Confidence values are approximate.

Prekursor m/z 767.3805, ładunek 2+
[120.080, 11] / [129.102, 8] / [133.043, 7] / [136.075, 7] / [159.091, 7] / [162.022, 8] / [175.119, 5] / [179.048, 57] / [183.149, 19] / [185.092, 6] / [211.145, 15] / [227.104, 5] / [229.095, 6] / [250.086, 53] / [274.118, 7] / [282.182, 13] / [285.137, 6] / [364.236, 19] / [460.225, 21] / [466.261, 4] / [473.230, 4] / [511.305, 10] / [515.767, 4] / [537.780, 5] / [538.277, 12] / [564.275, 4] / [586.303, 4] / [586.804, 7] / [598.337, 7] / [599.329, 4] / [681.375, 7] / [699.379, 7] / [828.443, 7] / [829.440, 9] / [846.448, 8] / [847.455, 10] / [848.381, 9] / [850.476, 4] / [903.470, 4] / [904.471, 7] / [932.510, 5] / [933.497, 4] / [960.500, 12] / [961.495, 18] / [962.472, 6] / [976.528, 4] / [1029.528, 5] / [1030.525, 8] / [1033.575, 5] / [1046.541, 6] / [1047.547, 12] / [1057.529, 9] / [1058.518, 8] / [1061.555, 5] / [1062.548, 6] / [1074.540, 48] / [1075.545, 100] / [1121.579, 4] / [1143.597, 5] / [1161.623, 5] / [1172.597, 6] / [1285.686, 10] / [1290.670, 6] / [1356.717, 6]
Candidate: LLHFSTFGGNPLAC[Carbamidomethyl] (prob. 99%)
Elemental formula: C70H104N18O19S
Precursor error: +1.2 ppm
Backbone bonds with an ion: 11 of 13
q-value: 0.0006
Protein's organism: Mus musculus
Peptide ends: one end was not made by the enzyme
Explained peaks: 179.048 (y1) | 250.086 (y2) | 1074.540 (b10) | 460.225 (y4) | 183.149 (internal-PL-CO) | 364.236 (b3) | 211.145 (internal-PL) | 282.182 (internal-PLA) | 960.500 (b9) | 120.080 (Imm-F) | 511.305 (b4) | 1057.529 (b10-NH3) | 846.448 (b7) | 598.337 (b5) | 828.443 (b7-H2O) | 699.379 (b6) | 133.043 (Imm-C(cam)) | 681.375 (b6-H2O) | 1046.541 (a10) | 285.137 (internal-HF) | 229.095 (internal-GGN) | 537.780 (b10^2+) | 586.303 (b11^2+) | 903.470 (b8)

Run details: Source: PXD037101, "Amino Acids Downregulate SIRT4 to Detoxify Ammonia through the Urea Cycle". Derived from Mus musculus. The study asks how amino acids regulate ammonia removal and shows that SIRT4 removes lysine carbamylation from ornithine transcarbamylase (OTC K307) to inactivate it. These two runs are carbamyl-lysine-enriched peptide analyses of mouse liver, used to screen for carbamylated proteins. The proteins had been digested by trypsin. Peptides were fragmented with HCD and the spectra were recorded on Orbitrap Fusion Lumos.